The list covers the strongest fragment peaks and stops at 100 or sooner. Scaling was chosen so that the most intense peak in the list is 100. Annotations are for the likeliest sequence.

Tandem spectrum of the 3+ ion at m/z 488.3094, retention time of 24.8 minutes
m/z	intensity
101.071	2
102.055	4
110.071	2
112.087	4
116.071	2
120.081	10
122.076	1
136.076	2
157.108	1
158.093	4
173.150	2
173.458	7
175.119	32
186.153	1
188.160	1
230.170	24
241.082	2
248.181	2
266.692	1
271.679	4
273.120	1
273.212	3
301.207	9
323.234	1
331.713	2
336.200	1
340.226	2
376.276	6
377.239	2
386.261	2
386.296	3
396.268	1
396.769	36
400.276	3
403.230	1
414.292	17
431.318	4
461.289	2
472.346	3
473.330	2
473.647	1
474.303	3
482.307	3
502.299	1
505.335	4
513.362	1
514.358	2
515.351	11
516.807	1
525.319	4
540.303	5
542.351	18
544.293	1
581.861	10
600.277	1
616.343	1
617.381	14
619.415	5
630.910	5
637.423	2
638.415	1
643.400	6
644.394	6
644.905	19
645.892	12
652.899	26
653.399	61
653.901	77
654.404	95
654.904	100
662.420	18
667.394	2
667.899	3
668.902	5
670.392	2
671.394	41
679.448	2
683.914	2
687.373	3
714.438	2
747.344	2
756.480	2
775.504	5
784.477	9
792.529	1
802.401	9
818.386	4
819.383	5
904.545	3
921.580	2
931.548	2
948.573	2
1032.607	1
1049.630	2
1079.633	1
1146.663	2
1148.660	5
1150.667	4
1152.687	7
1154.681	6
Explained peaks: 376.276 y1 +K(tmt) | 679.448 y3 +RF | 340.226 y3^2+ | 792.529 y4 +L | 396.769 y4^2+ | 921.580 y5 +E | 461.289 y5^2+ | 1049.630 y6 +Q | 525.319 y6^2+ | 581.861 y7^2+ +I | 301.207 b1 +(tmt)-A | 414.292 b2 +I | 542.351 b3 +Q | 671.394 b4 +E | 784.477 b5 +L | 505.335 y2-H2O | 662.420 y3-NH3 | 331.713 y3-NH3^2+ | 775.504 y4-NH3 | 904.545 y5-NH3 | 1032.607 y6-NH3 | 516.807 y6-NH3^2+ | 273.212 a1 | 386.296 a2 | 514.358 a3 | 643.400 a4 | 756.480 a5 | 482.307 precursor-H2O^3+ | 101.071 immonium Q | 102.055 immonium E | 112.087 immonium R-NH3 | 120.081 immonium F | 230.170 cleaved tag
Putative IDs:
1. (tmt)-AIQELRFK(tmt), probability 75%
Measured neutral mass: 1461.906 Da

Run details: This one is from Homo sapiens. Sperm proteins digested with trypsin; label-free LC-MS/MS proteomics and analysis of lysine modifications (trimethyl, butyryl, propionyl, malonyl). Experimental condition: material: sperm from semen; clinical group: normal. Protease: trypsin. Fragmentation was carried out by HCD, with Orbitrap Fusion as the instrument.